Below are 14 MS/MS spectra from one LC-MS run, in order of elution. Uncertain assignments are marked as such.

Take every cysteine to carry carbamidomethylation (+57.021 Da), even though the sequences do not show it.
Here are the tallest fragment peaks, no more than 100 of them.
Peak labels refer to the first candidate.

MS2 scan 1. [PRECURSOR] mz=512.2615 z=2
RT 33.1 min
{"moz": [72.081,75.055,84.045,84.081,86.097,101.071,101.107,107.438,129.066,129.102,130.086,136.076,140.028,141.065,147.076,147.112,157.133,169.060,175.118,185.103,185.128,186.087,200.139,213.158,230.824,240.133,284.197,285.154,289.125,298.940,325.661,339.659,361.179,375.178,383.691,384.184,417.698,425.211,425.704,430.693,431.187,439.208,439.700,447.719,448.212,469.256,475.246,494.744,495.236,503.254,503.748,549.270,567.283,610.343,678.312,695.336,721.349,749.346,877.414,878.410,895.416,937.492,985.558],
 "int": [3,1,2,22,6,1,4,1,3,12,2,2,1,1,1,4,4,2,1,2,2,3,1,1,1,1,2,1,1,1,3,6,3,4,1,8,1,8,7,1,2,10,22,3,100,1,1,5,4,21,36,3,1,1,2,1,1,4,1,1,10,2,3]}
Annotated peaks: none made
Proposed sequence: unidentified

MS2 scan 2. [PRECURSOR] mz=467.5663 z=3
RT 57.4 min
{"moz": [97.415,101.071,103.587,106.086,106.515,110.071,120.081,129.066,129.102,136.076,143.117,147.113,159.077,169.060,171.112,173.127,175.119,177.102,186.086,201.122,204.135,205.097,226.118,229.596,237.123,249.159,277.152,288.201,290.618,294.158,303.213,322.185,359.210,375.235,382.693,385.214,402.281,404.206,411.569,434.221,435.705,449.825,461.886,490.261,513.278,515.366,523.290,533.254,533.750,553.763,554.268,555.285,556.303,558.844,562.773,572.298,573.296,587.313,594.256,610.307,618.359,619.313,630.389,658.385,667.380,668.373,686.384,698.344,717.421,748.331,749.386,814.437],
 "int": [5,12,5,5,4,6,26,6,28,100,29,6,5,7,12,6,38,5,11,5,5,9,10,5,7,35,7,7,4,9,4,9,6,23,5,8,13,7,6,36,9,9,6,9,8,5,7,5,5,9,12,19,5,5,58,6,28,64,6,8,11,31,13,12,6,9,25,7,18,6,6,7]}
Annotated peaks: 175.119 [y1 +R], 288.201 [y2 +I], 434.221 [y7(2+)], 562.773 [y10(2+) +AAD], 619.313 [y11(2+) +L], 277.152 [b2 +YL], 385.214 [y3-NH3], 553.763 [y10-H2O(2+)], 610.307 [y11-H2O(2+)], 814.437 [b8-H2O], 249.159 [a2], 461.886 [prec-NH3(3+)], 136.076 [immonium Y], 554.268 [y10-H2O(2+) M+1]
Proposed sequence: YLAADLGKENIR + a calcium ion in place of two protons (+37.947 Da) (site open) (toss-up)

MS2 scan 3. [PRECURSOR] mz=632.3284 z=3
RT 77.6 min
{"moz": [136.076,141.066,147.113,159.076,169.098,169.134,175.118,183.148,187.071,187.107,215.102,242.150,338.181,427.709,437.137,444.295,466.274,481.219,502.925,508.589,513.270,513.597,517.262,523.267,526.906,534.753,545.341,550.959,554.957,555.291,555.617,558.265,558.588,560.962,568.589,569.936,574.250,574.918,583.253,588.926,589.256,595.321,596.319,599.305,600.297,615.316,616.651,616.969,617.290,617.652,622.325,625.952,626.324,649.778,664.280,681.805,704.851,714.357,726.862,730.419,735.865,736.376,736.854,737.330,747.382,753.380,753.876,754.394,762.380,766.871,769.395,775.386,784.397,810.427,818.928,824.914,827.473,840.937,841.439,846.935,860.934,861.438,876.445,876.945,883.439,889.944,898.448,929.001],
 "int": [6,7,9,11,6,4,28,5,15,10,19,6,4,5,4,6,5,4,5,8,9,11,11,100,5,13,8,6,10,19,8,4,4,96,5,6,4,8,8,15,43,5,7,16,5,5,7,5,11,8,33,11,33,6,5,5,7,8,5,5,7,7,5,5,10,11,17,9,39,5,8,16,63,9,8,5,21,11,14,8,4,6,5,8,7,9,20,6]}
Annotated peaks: none made
Proposed sequence: no peptide assigned

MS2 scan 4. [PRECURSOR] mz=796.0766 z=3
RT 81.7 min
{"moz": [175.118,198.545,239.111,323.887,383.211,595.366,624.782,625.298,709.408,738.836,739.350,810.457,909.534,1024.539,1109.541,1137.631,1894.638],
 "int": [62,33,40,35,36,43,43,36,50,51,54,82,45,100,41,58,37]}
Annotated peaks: 175.118 [y1 +R], 383.211 [y3 +AH], 595.366 [y5 +LV], 709.408 [y6 +N], 810.457 [y7 +T], 909.534 [y8 +V], 1024.539 [y9 +D], 1137.631 [y10 +I], 239.111 [b2 +HT], 624.782 [b11(2+)], 738.836 [b13(2+) +ID]
Proposed sequence: HTAPHVTLM(+15.99)DEIDVTNLVAHR at M+1 (very likely)

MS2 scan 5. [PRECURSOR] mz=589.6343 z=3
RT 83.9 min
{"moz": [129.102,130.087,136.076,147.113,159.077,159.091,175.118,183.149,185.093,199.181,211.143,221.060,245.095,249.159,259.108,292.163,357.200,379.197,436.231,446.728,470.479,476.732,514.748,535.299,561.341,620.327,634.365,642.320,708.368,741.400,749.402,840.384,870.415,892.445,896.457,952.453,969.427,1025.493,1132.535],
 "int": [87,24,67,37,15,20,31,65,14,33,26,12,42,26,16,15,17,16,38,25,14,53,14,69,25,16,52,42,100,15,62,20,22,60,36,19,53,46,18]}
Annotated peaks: 175.118 [y1 +R], 436.231 [y3 +NF], 535.299 [y4 +V], 634.365 [y5 +V], 749.402 [y6 +D], 896.457 [y7 +F], 1025.493 [y8 +E], 642.320 [b6], 741.400 [b7 +V], 870.415 [b8 +E], 1132.535 [b10 +FD]
Proposed sequence: AQEKNAVEFDVVNFR at M+1 (near certain)

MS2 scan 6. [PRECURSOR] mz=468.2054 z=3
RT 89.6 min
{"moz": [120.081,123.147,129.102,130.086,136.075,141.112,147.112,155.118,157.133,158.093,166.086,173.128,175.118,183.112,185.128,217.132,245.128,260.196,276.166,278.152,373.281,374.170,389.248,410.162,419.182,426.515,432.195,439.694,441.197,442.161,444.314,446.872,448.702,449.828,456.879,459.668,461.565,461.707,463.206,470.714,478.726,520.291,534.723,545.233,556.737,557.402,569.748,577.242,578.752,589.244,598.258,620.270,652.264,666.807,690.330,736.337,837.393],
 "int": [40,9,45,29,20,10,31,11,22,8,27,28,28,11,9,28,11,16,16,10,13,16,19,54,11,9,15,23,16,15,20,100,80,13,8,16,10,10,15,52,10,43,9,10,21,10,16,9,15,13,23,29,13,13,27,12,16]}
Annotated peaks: 175.118 [y1 +R], 276.166 [y2 +T], 389.248 [y3 +L], 520.291 [y4 +M], 470.714 [y8(2+)], 578.752 [y10(2+) +TD], 652.264 [y11(2+) +M(+15.99)], 158.093 [y1-NH3], 461.707 [y8-H2O(2+)], 569.748 [y10-H2O(2+)], 620.270 [y11-CH4SO(2+)], 183.112 [b2-CH4SO], 446.872 [prec-CH4SO(3+)]
Proposed sequence: VM(+15.99)TDPVADMLTR + a calcium ion in place of two protons (+37.947 Da) (site open) (very likely)

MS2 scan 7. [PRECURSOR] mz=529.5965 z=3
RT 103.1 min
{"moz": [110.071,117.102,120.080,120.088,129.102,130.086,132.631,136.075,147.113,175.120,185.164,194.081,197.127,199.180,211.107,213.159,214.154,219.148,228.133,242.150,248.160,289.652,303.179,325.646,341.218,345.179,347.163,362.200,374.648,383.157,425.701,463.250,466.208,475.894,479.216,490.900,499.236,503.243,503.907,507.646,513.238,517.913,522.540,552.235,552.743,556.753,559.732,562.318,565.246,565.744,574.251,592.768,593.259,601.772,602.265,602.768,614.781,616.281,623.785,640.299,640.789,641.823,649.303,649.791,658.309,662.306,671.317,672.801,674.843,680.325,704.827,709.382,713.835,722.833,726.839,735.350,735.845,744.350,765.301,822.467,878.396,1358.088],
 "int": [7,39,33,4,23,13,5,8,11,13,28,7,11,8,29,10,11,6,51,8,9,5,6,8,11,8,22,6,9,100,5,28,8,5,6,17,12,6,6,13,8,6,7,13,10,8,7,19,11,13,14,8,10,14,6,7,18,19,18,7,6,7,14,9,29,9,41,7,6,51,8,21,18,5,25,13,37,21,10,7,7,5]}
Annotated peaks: 147.113 [y1 +K], 248.160 [y2 +T], 362.200 [y3 +N], 463.250 [y4 +T], 562.318 [y5 +V], 709.382 [y6 +F], 822.467 [y7 +L], 574.251 [y10(2+) +GD(+37.95)D], 623.785 [y11(2+) +V], 680.325 [y12(2+) +L], 744.350 [y13(2+) +Q], 228.133 [b2 +VQ], 341.218 [b3 +L], 765.301 [b7], 878.396 [b8 +L], 129.102 [y1-H2O], 130.086 [y1-NH3], 345.179 [y3-NH3], 565.246 [y10-H2O(2+)], 565.744 [y10-NH3(2+)], 614.781 [y11-H2O(2+)], 671.317 [y12-H2O(2+)], 735.350 [y13-H2O(2+)], 735.845 [y13-NH3(2+)], 211.107 [b2-NH3], 185.164 [LV-CO internal], 213.159 [LV internal], 214.154 [QL-CO internal], 242.150 [QL internal], 120.080 [immonium F]
Proposed sequence: VQLVGDDLFVTNTK + a calcium ion in place of two protons (+37.947 Da) (site open) (very likely)

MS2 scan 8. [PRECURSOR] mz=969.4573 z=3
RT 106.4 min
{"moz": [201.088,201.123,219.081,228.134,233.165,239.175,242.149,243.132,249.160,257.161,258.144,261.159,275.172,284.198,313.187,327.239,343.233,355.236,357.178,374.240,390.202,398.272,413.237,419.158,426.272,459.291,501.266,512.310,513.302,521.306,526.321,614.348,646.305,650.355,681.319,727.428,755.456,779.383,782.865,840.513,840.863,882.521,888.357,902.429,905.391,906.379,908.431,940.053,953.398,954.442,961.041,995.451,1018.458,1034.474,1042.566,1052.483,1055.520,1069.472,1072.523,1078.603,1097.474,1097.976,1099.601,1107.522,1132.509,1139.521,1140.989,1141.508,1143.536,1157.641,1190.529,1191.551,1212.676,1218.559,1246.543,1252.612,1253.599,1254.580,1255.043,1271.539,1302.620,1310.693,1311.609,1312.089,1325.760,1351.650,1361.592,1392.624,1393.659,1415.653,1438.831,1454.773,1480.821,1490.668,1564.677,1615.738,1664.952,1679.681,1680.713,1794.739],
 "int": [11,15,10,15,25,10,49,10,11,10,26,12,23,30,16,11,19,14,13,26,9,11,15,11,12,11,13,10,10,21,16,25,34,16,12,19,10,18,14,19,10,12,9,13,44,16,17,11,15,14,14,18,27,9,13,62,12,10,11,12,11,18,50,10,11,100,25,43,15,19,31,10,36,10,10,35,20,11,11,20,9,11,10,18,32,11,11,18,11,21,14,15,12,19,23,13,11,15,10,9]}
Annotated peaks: 275.172 [y2 +QK], 374.240 [y3 +V], 521.306 [y4 +F], 261.159 [y4(2+)], 650.355 [y5 +E], 779.383 [y6 +E], 390.202 [y6(2+)], 908.431 [y7 +E], 995.451 [y8 +S], 1052.483 [y9 +G], 1139.521 [y10 +S], 1252.612 [y11 +I], 1415.653 [y12 +Y], 1615.738 [y14 +AE], 242.149 [b3 +GIA], 355.236 [b4 +I], 426.272 [b5 +A], 513.302 [b6 +S], 1072.523 [b12], 1490.668 [b16], 257.161 [y2-H2O], 258.144 [y2-NH3], 1034.474 [y9-H2O], 1055.520 [b12-NH3], 327.239 [a4], 398.272 [a5], 419.158 [AM(+15.99)AE internal]
Proposed sequence: GIAIASGNDSSVAM(+15.99)AEYISGSEEEFVQK at M+1 (near certain)

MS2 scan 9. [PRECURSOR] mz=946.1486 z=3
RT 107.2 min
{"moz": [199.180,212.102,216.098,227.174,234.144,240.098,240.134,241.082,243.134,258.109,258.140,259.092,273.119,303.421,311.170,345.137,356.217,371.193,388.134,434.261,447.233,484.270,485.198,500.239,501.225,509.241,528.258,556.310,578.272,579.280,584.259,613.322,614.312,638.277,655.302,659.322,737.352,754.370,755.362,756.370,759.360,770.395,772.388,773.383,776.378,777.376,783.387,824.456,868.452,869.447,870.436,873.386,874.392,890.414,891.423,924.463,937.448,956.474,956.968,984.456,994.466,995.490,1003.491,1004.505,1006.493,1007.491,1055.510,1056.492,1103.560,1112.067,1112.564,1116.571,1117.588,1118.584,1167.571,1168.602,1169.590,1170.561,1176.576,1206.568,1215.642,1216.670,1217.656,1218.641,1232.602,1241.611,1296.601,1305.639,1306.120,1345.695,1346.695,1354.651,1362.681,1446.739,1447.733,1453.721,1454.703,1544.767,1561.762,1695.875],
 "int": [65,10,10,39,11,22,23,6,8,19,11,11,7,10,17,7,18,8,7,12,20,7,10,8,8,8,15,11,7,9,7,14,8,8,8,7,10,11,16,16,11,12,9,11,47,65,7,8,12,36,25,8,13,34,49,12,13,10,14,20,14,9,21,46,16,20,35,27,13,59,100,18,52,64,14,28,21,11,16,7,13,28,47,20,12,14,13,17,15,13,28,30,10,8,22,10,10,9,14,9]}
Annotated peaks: 234.144 [y2 +SK], 434.261 [y4 +TV], 869.447 [y8], 984.456 [y9 +D], 1055.510 [y10 +A], 528.258 [y10(2+)], 1168.602 [y11 +I], 1354.651 [y12 +W], 1453.721 [y13 +V], 1695.875 [y16 +GGK], 956.474 [y18(2+) +TD], 1112.067 [y21(2+) +PIT], 1176.576 [y22(2+) +E], 227.174 [b2 +LL], 356.217 [b3 +E], 484.270 [b4 +Q], 613.322 [b5 +E], 1103.560 [y21-NH3(2+)], 1167.571 [y22-H2O(2+)], 1296.601 [y24-NH3(2+)], 199.180 [a2], 371.193 [LEQ internal], 956.968 [y18(2+) M+1], 1112.564 [y21(2+) M+1]
Proposed sequence: LLEQEPITTDGGKVWIADSSNFTVSK at M+1 (long shot)

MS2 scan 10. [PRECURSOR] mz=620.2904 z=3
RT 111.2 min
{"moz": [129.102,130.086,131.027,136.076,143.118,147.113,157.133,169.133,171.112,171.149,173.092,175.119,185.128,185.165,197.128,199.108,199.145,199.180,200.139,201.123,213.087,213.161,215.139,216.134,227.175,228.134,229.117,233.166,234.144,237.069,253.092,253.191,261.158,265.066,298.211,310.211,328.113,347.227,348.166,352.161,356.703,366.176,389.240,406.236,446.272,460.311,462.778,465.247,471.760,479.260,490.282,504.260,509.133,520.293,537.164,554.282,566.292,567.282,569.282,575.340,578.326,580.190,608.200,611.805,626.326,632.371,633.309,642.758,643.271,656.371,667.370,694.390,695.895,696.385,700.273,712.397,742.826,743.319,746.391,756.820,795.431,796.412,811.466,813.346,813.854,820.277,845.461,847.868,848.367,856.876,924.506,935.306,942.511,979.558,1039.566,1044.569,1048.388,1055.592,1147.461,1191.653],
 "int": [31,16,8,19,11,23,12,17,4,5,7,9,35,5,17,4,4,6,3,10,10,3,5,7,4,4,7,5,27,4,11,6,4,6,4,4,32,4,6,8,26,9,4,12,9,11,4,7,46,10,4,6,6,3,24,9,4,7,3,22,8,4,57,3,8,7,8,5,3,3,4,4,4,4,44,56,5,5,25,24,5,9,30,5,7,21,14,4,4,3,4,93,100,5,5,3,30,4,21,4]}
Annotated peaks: 147.113 [y1 +K], 234.144 [y2 +S], 347.227 [y3 +L], 460.311 [y4 +L], 575.340 [y5 +D], 712.397 [y6 +H], 356.703 [y6(2+)], 811.466 [y7 +V], 406.236 [y7(2+)], 462.778 [y8(2+) +I], 1039.566 [y9 +D], 520.293 [y9(2+)], 626.326 [y11(2+) +PD], 537.164 [b4], 608.200 [b5 +A], 820.277 [b7 +PD], 935.306 [b8 +D], 1048.388 [b9 +I], 1147.461 [b10 +V], 642.758 [b11(2+) +H], 700.273 [b12(2+) +D], 756.820 [b13(2+) +L], 856.876 [b15(2+) +LS], 129.102 [y1-H2O], 130.086 [y1-NH3], 216.134 [y2-H2O], 694.390 [y6-H2O], 847.868 [b15-H2O(2+)], 185.165 [IV-CO internal], 199.180 [LL-CO internal], 201.123 [LS internal], 213.087 [PD internal], 213.161 [IV internal], 227.175 [LL internal], 229.117 [DI internal], 253.092 [HD internal], 328.113 [PDD internal], 352.161 [VHD internal], 366.176 [HDL internal], 465.247 [DIVH internal], 479.260 [HDLL internal], 136.076 [immonium Y], 848.367 [b15-H2O(2+) M+1]
Proposed sequence: M(+15.99)YED(-18.01)APDDIVHDLLSK (toss-up); M(+15.99)YE(-18.01)DAPDDIVHDLLSK (toss-up)
Localization is not certain.

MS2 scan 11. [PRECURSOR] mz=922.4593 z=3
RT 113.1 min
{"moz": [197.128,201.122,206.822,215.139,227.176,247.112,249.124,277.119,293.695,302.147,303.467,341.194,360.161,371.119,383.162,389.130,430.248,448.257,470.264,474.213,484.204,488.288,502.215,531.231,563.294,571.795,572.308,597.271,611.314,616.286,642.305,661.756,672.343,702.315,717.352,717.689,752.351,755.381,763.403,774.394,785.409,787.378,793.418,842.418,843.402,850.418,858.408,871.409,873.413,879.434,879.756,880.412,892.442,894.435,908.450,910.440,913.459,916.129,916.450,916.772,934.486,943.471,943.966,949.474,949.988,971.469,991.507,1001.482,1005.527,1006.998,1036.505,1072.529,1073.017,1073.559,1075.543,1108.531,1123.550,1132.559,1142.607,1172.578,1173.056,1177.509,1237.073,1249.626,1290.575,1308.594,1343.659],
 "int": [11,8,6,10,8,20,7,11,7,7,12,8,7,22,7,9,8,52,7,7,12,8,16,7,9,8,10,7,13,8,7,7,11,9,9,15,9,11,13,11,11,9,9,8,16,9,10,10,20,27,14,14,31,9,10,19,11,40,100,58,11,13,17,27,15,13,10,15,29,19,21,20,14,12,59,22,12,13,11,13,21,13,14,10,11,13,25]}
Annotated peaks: 563.294 [y4], 763.403 [y6 +TV], 892.442 [y7 +E], 1005.527 [y8 +L], 1142.607 [y9 +H], 571.795 [y9(2+)], 1343.659 [y11 +SN], 672.343 [y11(2+)], 785.409 [y13(2+) +LI], 949.474 [y16(2+) +AQE], 1006.998 [y17(2+) +D], 1075.543 [y18(2+) +H], 389.130 [b4], 502.215 [b5 +L], 752.351 [b7 +IH], 1308.594 [b12], 880.412 [b16(2+)], 1001.482 [b18(2+) +LE], 1123.550 [y19-NH3(2+)], 371.119 [b4-H2O], 484.204 [b5-H2O], 1177.509 [b11-H2O], 1290.575 [b12-H2O], 871.409 [b16-H2O(2+)], 474.213 [a5], 916.129 [prec-H2O(3+)], 916.450 [prec-NH3(3+)]
Proposed sequence: ESGDLIHDAQELISNHLETVMERK at M+1 (near certain)

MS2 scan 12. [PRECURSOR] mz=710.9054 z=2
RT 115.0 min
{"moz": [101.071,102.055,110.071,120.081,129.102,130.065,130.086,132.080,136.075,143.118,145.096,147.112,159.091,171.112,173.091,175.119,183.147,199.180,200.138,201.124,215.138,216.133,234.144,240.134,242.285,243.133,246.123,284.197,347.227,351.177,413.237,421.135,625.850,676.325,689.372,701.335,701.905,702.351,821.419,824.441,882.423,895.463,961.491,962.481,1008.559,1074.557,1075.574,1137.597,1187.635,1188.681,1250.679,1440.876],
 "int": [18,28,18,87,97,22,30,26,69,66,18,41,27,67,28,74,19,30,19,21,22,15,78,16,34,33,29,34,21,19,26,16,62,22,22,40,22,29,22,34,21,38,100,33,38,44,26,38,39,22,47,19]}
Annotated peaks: 147.112 [y1 +K], 234.144 [y2 +S], 347.227 [y3 +L], 824.441 [y8], 1008.559 [y10 +LA], 1137.597 [y11 +E], 1250.679 [y12 +L], 625.850 [y12(2+)], 171.112 [b2 +AV], 284.197 [b3 +L], 413.237 [b4 +E], 961.491 [b10], 129.102 [y1-H2O], 130.086 [y1-NH3], 216.133 [y2-H2O], 143.118 [a2], 102.055 [immonium E]
Proposed sequence: AVLELAGVADILSK plus a sodium ion in place of a proton (+21.982 Da), site not determined (very likely)

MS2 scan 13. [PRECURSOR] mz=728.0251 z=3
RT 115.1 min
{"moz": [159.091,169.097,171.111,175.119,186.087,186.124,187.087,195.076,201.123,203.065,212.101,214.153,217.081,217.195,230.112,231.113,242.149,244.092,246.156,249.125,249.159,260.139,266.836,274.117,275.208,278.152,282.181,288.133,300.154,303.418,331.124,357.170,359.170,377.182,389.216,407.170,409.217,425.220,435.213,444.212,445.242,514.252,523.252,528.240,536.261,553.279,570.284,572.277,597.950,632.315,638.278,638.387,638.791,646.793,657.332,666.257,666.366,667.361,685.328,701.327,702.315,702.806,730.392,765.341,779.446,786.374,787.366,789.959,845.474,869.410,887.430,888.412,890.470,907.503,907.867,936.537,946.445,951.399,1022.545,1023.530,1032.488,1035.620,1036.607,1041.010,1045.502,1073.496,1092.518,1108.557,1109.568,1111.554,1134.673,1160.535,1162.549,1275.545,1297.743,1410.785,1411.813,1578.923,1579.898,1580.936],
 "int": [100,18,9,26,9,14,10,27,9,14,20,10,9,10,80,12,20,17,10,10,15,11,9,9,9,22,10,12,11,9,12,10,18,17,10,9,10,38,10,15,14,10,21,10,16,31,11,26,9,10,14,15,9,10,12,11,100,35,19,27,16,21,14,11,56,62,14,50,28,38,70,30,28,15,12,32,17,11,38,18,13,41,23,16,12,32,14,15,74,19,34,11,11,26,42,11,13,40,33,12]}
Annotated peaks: 278.152 [y2 +MK], 425.220 [y3 +F], 553.279 [y4 +Q], 666.366 [y5 +L], 779.446 [y6 +I], 907.503 [y7 +Q], 1022.545 [y8 +D], 1109.568 [y9 +S], 1041.010 [y17(2+)], 217.081 [b2 +TN(+0.98)], 657.332 [b6], 786.374 [b7 +E], 887.430 [b8 +T], 444.212 [b8(2+)], 1073.496 [b9 +W], 1160.535 [b10 +S], 1275.545 [b11 +D], 638.278 [b11(2+)], 702.315 [b12(2+) +Q], 536.261 [y4-NH3], 890.470 [y7-NH3], 1032.488 [y17-NH3(2+)], 869.410 [b8-H2O], 435.213 [b8-H2O(2+)], 528.240 [b9-H2O(2+)], 1045.502 [a9], 186.087 [GQ internal], 203.065 [SD internal], 214.153 [QI-CO internal], 242.149 [QI internal], 244.092 [DQ internal], 260.139 [TW-CO internal], 274.117 [WS internal], 288.133 [TW internal], 331.124 [SDQ internal], 389.216 [LQF internal], 407.170 [QFM internal], 159.091 [immonium W]
Proposed sequence: TN(+0.98)GQRVETWSDQILQFMK (near certain)

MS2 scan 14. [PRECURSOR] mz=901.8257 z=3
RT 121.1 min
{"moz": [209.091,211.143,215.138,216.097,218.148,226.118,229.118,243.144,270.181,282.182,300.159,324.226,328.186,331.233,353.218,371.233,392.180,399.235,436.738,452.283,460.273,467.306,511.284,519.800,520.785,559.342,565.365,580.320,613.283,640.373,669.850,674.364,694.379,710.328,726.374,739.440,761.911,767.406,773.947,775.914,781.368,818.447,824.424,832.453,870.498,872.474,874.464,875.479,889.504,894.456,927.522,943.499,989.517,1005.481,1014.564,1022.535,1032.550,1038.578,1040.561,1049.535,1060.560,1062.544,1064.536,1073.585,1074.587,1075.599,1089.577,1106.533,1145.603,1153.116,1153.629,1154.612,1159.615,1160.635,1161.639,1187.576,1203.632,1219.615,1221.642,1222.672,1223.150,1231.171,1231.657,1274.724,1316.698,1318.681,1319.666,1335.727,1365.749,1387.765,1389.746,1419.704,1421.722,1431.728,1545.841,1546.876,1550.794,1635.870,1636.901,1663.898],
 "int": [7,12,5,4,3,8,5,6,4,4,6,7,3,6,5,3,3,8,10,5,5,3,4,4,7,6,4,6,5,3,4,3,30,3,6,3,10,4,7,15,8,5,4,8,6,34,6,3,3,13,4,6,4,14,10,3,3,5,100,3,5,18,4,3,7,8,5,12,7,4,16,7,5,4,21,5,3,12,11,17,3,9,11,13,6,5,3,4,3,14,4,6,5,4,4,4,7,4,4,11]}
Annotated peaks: none made
Proposed sequence: unidentified

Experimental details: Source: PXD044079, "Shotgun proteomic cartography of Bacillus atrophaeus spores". Taxon: Bacillus atrophaeus ATCC 9372. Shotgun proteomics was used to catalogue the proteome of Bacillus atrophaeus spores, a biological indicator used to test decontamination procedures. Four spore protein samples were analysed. The proteins underwent trypsin digestion. Spectra from Q Exactive HF.